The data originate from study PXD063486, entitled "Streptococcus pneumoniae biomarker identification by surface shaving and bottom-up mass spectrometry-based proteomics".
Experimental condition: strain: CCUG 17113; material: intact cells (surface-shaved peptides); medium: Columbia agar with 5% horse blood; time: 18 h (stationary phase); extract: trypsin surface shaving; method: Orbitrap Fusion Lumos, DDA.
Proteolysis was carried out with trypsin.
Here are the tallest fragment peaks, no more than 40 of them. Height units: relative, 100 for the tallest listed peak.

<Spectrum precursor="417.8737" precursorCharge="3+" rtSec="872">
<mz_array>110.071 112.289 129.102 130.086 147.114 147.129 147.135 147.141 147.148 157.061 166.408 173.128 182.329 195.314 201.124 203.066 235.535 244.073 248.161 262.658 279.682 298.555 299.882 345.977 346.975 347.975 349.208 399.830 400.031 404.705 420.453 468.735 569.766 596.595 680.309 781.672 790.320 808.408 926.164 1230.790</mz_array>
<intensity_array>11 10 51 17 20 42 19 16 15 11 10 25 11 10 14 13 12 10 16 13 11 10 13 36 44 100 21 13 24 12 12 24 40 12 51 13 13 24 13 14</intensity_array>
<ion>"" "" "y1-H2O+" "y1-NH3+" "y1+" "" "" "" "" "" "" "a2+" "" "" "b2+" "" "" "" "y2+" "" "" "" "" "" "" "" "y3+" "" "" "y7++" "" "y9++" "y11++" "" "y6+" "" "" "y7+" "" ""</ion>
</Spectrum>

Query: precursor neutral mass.
That works out to 1250.599 Da: (m/z − 1.00728) × 3.

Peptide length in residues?
Its length is 12 residues.

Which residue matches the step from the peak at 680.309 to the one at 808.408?
The distance between the peaks is 128.099, which fits the residue mass of lysine (K), 128.095.

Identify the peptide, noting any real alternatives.
LSDGAKTDDTTK
Chance of being right: 0.99

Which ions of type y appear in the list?
y1, y2, y3, y6, y7, y9 and y11.

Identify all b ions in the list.
b2.

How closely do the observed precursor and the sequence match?
m/z (calc) = 417.8736; error = +0.2 ppm.